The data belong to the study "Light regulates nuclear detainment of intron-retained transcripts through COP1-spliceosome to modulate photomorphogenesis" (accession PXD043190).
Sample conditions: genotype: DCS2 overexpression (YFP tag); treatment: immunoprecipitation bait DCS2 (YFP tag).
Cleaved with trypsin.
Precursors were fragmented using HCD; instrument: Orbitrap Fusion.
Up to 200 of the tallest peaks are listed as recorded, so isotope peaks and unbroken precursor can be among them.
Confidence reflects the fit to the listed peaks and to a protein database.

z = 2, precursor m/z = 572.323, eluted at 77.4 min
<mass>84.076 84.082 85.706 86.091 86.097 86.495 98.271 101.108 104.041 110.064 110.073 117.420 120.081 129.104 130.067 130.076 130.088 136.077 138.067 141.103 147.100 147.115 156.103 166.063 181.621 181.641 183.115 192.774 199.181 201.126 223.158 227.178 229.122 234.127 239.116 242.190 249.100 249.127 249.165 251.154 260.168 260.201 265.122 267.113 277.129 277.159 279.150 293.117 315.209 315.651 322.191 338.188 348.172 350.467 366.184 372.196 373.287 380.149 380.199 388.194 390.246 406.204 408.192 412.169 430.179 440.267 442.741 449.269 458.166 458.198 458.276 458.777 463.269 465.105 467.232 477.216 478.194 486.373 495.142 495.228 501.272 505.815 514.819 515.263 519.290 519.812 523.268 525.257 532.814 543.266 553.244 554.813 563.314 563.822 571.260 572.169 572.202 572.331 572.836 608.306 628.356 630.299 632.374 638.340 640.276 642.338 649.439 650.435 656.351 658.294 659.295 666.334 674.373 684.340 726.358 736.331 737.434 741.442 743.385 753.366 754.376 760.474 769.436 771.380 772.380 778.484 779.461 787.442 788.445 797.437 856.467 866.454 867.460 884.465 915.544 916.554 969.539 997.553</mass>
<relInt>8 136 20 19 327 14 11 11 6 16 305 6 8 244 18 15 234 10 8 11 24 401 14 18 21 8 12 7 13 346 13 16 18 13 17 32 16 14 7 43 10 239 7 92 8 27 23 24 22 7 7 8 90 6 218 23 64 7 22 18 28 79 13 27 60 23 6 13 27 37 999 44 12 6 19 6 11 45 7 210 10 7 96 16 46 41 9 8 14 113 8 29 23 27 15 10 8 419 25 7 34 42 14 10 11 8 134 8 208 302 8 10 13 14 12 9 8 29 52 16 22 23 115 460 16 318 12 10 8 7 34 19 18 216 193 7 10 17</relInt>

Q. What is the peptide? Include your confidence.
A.
1) DIHEYLLLK	firm

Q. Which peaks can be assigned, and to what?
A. {"458.28": "y7^2+", "771.38": "b6", "572.33": "precursor^2+", "147.12": "y1", "201.13": "a2", "86.10": "immonium L/I", "778.48": "y6", "110.07": "immonium H", "658.29": "b5", "129.10": "y1-H2O", "260.20": "y2", "130.09": "y1-NH3", "366.18": "b3", "884.47": "b7", "495.23": "b4", "915.54": "y7", "84.08": "immonium K-NH3", "649.44": "y5", "543.27": "int(IHEY)", "514.82": "y8^2+", "267.11": "int(HE)", "348.17": "b3-H2O", "406.20": "int(EYL)", "373.29": "y3", "430.18": "int(HEY)", "743.39": "a6", "519.29": "int(EYLL)", "486.37": "y4", "458.78": "y7^2+ isotope", "251.15": "int(IH)", "630.30": "a5", "856.47": "a7", "242.19": "y2-H2O", "390.25": "int(YLL)", "563.82": "precursor-NH3^2+", "412.17": "int(HEY-H2O)", "277.16": "int(YL)", "572.84": "precursor^2+ isotope", "293.12": "int(EY)", "760.47": "y6-H2O", "380.20": "int(IHE)", "467.23": "a4", "866.45": "b7-H2O", "388.19": "int(EYL-H2O)", "229.12": "b2", "867.46": "b7-H2O isotope", "997.55": "b8", "239.12": "int(HE-CO)", "227.18": "int(LL)", "772.38": "b6 isotope", "753.37": "b6-H2O", "249.10": "int(HE-H2O)", "449.27": "y7-H2O^2+", "223.16": "int(IH-CO)", "101.11": "immonium K", "136.08": "immonium Y", "338.19": "a3", "659.30": "b5 isotope", "916.55": "y7 isotope", "505.82": "y8-H2O^2+", "249.17": "int(YL-CO)", "265.12": "int(EY-CO)", "477.22": "b4-H2O", "442.74": "b7^2+"}

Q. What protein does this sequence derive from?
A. Putative DEAD-box ATP-dependent RNA helicase 43 (RH43, Q9SZB4), residues 363 to 371; number of other genes with the same peptide: 6.

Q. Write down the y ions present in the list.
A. y1, y2, y3, y4, y5, y6, y7 and y8.